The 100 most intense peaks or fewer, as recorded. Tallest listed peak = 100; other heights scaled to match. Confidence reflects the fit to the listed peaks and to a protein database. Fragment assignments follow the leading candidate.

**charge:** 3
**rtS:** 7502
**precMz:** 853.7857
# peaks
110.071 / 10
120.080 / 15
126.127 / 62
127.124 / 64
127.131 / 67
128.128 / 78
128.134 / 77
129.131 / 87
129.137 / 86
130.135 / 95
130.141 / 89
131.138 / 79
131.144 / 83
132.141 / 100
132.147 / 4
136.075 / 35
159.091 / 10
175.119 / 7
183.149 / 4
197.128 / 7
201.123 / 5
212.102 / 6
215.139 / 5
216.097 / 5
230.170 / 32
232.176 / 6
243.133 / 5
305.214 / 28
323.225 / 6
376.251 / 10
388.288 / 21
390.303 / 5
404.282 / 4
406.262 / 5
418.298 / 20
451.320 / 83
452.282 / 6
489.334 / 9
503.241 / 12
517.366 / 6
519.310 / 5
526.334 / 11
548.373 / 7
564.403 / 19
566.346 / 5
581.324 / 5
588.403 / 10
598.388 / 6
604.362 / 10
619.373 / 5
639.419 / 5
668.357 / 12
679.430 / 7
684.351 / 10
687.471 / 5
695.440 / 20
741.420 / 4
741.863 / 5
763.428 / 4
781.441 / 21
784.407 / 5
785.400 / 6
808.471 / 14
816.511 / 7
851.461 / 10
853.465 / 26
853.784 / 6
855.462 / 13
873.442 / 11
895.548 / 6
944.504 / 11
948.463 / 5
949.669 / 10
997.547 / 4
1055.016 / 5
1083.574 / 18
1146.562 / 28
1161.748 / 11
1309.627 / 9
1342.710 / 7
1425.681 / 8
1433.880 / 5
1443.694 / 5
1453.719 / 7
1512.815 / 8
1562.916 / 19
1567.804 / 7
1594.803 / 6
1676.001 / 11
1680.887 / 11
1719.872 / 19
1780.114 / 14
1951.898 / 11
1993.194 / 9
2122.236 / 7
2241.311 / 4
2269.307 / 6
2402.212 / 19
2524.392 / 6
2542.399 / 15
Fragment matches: none made
Best candidate: no peptide assigned

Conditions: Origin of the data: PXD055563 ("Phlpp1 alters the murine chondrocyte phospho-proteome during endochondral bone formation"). The sample material stems from Mus musculus. The sample: material: chondrocytes; extract: total protein (unenriched); fraction: 05. Digestion protease: trypsin. Instrument of acquisition: Orbitrap Fusion Lumos.